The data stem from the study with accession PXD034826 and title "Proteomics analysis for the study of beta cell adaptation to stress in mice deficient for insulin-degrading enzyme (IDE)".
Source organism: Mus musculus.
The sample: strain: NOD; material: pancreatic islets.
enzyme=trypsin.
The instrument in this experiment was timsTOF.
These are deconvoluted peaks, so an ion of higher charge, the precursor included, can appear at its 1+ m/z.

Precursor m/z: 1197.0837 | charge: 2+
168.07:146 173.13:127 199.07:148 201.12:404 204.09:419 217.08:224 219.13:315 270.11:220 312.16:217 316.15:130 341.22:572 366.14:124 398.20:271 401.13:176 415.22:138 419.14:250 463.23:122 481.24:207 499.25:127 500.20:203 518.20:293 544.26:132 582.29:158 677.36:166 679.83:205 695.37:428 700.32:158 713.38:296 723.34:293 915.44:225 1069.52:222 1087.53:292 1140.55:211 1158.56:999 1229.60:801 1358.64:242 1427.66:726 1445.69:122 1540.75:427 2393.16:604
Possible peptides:
1) TGPAATTLSDTAAAESLVDSSEVTV - 90%
Modified residues: none; Molecular formula: C99H165N25O43; Theoretical neutral mass: 2392.1493 Da; Error: +1.5 ppm; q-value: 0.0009; Protein's organism: Mus musculus; Neutral mass: 2392.153 Da; Cleavage: one end was not made by the enzyme; Order not fixed by the main ion series: T1-A5, T7-L8, S9-D10, T11-A12, S16-V23, T24-V25
Peak labels:
* 1158.56 = b13
* 1229.60 = b14
* 1427.66 = b16-H2O
* 2393.16 = prec
* 695.37 = b8-H2O
* 1540.75 = b17-H2O
* 201.12 = y2-H2O
* 219.13 = y2
* 713.38 = b8
* 1087.53 = b12
* 398.20 = b5
* 419.14 = int. DSSE
* 1358.64 = b15
* 915.44 = b10
* 217.08 = int. DT
* 1069.52 = b12-H2O
* 1140.55 = b13-H2O
* 481.24 = b6-H2O
* 582.29 = b7-H2O
* 199.07 = int. DT-H2O
* 415.22 = int. SLVD
* 316.15 = int. LSD
* 499.25 = b6